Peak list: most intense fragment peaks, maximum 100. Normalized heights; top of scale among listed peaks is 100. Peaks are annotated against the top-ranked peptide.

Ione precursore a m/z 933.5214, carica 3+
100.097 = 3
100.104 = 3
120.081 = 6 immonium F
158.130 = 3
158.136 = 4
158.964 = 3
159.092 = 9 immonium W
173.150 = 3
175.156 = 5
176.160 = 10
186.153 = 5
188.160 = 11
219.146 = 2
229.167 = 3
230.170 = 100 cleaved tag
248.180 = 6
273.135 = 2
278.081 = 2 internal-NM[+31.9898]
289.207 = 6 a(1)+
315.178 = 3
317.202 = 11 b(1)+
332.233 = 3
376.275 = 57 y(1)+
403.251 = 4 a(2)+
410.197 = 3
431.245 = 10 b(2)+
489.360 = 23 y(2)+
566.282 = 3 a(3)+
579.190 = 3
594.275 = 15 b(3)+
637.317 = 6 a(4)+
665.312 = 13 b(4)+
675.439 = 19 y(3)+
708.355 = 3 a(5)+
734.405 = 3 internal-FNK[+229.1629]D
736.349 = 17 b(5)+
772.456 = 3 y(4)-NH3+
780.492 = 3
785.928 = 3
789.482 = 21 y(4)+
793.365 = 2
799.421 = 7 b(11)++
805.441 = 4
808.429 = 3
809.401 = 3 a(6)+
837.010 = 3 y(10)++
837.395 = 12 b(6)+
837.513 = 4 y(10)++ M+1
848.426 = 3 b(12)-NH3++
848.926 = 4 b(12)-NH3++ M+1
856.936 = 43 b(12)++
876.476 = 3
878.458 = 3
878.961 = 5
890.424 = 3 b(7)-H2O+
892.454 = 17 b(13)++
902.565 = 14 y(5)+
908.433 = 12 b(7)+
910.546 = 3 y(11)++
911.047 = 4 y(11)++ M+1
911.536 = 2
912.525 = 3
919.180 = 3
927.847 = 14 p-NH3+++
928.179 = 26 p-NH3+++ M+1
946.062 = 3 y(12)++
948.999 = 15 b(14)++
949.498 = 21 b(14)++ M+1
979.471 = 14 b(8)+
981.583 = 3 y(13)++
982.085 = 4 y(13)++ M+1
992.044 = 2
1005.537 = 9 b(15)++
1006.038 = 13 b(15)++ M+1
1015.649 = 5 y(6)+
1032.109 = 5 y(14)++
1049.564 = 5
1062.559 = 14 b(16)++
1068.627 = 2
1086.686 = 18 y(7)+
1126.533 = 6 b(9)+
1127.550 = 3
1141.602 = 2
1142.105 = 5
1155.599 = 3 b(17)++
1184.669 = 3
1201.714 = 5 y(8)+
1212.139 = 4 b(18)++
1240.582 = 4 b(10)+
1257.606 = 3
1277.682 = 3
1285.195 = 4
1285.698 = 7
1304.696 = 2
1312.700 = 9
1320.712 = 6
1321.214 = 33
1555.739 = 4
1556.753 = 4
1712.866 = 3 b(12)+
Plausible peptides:
  [+229.1629]-SNM[+31.9898]AATAAFNK[+229.1629]DALLNWLK[+229.1629] (0.90)
PTMs: a TMT 6/10/11-plex tag on the N-terminus, dioxidation on M3, a TMT 6/10/11-plex tag on K11 and a TMT 6/10/11-plex tag on K19; Monoisotopic mass: 2797.5405 Da; Cleavages seen: 18 of 18; Precursor neutral mass: 2797.542 Da; Order taken from the database: none

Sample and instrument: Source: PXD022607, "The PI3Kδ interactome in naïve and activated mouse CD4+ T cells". Organism(s): Mus musculus. The sample: material: CD4+ T cell blasts; extract: streptavidin affinity purification; mixed: p110δ-AviTag vs control pull-down, unstimulated vs TCR-stimulated. Digestion: trypsin. Instrument and fragmentation method: Q Exactive Plus, HCD.